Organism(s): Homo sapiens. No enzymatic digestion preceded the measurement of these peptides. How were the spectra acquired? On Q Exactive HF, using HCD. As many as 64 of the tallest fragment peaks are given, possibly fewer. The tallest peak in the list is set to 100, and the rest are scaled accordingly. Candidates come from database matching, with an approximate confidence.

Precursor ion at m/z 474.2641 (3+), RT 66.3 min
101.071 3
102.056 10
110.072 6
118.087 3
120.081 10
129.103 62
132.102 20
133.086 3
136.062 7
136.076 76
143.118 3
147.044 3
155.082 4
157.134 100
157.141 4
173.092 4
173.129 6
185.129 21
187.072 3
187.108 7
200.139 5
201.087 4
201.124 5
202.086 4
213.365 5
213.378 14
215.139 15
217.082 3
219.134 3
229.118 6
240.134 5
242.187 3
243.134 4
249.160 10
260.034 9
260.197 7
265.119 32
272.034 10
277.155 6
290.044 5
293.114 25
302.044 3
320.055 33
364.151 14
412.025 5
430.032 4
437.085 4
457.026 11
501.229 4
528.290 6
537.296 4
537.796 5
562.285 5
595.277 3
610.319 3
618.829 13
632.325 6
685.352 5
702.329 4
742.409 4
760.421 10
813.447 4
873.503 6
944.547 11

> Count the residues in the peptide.
The peptide is 12 residues long.

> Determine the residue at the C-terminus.
L/I (leucine or isoleucine).

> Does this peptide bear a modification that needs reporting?
None to report.

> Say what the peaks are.
* 132.102 = y1 +L
* 260.197 = y2 +K
* 632.325 = y5 +ENE
* 760.421 = y6 +K
* 873.503 = y7 +L
* 944.547 = y8 +A
* 537.296 = y9++ +E
* 618.829 = y10++ +Y
* 185.129 = b2 +AL
* 242.187 = y2-H2O
* 742.409 = y6-H2O
* 528.290 = y9-H2O++
* 610.319 = y10-NH3++
* 157.134 = a2
* 173.092 = int EA-CO
* 201.087 = int EA
* 249.160 = int LY-CO
* 265.119 = int YE-CO
* 277.155 = int LY
* 293.114 = int YE
* 364.151 = int YEA
* 501.229 = int KENE
* 102.056 = imm E
* 136.076 = imm Y
* 537.796 = y9++ isotope

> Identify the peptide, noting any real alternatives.
ALYEALKENEKL (99%)

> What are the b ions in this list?
b2.

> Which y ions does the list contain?
y1, y2, y5, y6, y7, y8, y9 and y10.